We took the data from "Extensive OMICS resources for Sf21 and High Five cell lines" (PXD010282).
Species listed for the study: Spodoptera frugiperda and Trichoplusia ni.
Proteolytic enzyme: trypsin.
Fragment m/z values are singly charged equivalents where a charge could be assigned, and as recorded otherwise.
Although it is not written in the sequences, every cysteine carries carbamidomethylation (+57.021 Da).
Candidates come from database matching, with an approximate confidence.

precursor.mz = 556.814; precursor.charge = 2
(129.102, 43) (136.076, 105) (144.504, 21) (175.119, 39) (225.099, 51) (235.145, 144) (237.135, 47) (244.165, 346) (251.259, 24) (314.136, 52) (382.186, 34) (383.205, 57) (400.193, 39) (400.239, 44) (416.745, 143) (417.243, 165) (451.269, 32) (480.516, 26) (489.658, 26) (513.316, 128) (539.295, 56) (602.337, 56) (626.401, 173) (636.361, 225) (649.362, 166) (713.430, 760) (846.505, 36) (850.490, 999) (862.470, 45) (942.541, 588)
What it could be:
1. YVHSIIPQR	0.99
Molecular formula: C51H81N15O13
Calculated monoisotopic mass: 1111.6138 Da
Backbone bonds with an ion: 5 of 8
Source protein: rhomboid protease (LOC113502791, A0A7E5WHQ6)
Observed mass: 1111.613 Da
Explained peaks:
* 175.119 = y1
* 513.316 = y4
* 626.401 = y5
* 713.430 = y6
* 850.490 = y7
* 383.205 = y3-17
* 416.745 = y7-18^2
* 382.186 = b3-18
* 235.145 = a2
* 225.099 = internal-HS
* 237.135 = internal-VH
* 451.269 = internal-HSII
* 136.076 = imm(Y)